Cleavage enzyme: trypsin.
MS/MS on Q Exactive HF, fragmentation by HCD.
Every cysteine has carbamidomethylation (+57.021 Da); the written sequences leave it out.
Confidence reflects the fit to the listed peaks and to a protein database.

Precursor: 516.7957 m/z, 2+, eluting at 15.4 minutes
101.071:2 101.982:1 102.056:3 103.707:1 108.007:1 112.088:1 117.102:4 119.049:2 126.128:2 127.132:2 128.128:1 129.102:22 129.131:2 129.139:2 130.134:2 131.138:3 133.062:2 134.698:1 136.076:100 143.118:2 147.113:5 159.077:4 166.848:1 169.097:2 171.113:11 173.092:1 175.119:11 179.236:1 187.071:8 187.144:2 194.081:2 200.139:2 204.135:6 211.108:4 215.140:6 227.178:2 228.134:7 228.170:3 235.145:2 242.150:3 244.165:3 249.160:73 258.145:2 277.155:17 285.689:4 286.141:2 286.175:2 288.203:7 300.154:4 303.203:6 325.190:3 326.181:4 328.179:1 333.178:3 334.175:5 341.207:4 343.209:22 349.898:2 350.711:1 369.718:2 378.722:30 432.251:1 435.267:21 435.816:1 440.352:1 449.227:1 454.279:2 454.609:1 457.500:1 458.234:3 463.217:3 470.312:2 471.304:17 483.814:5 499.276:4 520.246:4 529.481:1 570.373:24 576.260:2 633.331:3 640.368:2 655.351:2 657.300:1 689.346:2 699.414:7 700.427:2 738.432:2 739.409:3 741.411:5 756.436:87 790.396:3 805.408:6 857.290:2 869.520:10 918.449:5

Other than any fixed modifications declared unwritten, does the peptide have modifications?
Modifications to report: none.

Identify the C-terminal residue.
Arginine, symbol R.

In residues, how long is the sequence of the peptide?
9 amino acid residues.

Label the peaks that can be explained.
immonium E: 102.056
immonium R-NH3: 112.088
immonium Y: 136.076
internal-LG-CO: 143.118
internal-GE-CO: 159.077
internal-PA: 169.097
internal-LG: 171.113
y1: 175.119
internal-GE: 187.071
internal-VK: 228.170
a2: 249.160
b2: 277.155
y5++: 285.689
internal-GEV: 286.141
internal-LGE: 300.154
y3-NH3: 326.181
b3: 334.175
y6-H2O++: 341.207
y3: 343.209
y7-H2O++: 369.718
y7++: 378.722
y8++: 435.267
y4-NH3: 454.279
b4: 463.217
y4: 471.304
y5: 570.373
y6: 699.414
y7-H2O: 738.432
y7-NH3: 739.409
y7: 756.436
y8: 869.520

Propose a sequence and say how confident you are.
YLGEVKPAR, probability 0.99

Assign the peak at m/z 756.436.
The peak at m/z 756.436 comes from y7, that is, the last 7 residues (GEVKPAR), charge 1+.

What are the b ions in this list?
b2, b3 and b4.